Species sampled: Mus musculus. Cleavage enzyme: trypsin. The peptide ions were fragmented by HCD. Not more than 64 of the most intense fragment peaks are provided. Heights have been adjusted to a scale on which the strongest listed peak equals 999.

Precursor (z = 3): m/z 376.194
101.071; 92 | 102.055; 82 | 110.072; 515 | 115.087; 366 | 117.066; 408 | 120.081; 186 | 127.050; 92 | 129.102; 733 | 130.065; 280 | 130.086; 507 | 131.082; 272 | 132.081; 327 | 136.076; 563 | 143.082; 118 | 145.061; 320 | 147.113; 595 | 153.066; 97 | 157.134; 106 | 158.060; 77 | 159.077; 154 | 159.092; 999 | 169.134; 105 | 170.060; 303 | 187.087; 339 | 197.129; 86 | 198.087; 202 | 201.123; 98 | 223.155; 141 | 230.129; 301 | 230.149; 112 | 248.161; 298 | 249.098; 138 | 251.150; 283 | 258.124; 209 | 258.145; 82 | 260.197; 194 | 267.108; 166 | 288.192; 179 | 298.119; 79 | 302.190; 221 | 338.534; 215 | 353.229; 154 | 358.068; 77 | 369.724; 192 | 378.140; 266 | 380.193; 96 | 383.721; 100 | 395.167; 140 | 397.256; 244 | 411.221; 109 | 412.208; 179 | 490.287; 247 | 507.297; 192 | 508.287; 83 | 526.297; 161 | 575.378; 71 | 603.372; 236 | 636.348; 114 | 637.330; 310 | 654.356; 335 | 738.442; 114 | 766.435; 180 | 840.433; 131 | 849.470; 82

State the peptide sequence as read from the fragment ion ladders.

The neutral mass is 1125.560 Da for the 3+ precursor at m/z 376.194.

y ladder as read from the C-terminus, with water plus a proton (19.018) as the base:
y1 147.113: +128.095 = K
y2 260.197: +113.084 = L/I
y3 397.256: +137.059 = H
y4 526.297: +129.041 = E
y5 654.356: +128.059 = Q
y6 840.433: +186.077 = W
From the final y ion to the full peptide (MH+): 286.13 = residues not identified by this step

From these steps alone: [gap 286.13]WQEHLK. I and L are not distinguished.

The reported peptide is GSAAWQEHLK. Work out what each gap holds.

GSAA weighs 286.128, for the gap of 286.13.
Total: 1125.557 Da calculated, 1125.560 Da from the precursor.

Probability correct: 99%
Peaks accounted for:
- y1, 147.113
- y2, 260.197
- y3, 397.256
- y4, 526.297
- y5, 654.356
- y6, 840.433
- b2, 145.061
- y1-H2O, 129.102
- y1-NH3, 130.086
- y4-H2O, 508.287
- y5-H2O, 636.348
- y5-NH3, 637.330
- y6-NH3(2+), 412.208
- b2-H2O, 127.050
- b3-H2O, 198.087
- a2, 117.066
- int. EHL, 380.193
- int. QEH, 395.167
- imm(Q), 101.071
- imm(E), 102.055
- imm(H), 110.072
- imm(W), 159.092